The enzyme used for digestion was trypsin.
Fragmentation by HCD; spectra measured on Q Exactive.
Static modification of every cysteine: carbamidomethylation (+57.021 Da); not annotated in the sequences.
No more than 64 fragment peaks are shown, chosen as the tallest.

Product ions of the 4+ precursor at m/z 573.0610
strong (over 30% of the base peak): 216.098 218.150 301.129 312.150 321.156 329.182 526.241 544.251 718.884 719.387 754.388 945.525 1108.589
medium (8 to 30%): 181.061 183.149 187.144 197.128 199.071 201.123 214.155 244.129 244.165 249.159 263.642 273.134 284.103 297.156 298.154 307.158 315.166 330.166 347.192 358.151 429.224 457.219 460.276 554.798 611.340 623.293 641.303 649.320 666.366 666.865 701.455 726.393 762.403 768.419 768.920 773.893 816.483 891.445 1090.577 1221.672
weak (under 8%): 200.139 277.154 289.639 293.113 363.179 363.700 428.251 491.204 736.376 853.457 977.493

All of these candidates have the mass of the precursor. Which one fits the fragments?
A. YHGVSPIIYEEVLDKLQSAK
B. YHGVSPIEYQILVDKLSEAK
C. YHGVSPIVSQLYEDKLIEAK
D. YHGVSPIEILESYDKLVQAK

Candidate C: YHGVSPIVSQLYEDKLIEAK.

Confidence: near certain, 99%
Fragment assignments:
| m/z | ion |
|---|---|
| 200.139 | y2-H2O |
| 201.123 | y2-NH3 |
| 216.098 | int SQ |
| 218.150 | y2 |
| 244.129 | int DK |
| 249.159 | int LY-CO |
| 273.134 | a2 |
| 277.154 | int LY |
| 293.113 | int YE |
| 297.156 | int VSQ-H2O |
| 301.129 | b2 |
| 312.150 | b6-H2O^2 |
| 315.166 | int VSQ |
| 321.156 | b6^2 |
| 329.182 | y3-H2O |
| 330.166 | y3-NH3 |
| 347.192 | y3 |
| 358.151 | b3 |
| 428.251 | int IVSQ |
| 429.224 | a4 |
| 457.219 | b4 |
| 460.276 | y4 |
| 526.241 | b5-H2O |
| 544.251 | b5 |
| 554.798 | y9^2 |
| 611.340 | y10^2 |
| 623.293 | b6-H2O |
| 641.303 | b6 |
| 666.366 | y11-H2O^2 |
| 701.455 | y6 |
| 718.884 | y12^2 |
| 719.387 | y12^2 iso1 |
| 726.393 | a7 |
| 736.376 | b7-H2O |
| 754.388 | b7 |
| 768.419 | y13^2 |
| 768.920 | y13^2 iso1 |
| 816.483 | y7 |
| 853.457 | b8 |
| 945.525 | y8 |
| 1090.577 | y9-H2O |
| 1108.589 | y9 |
| 1221.672 | y10 |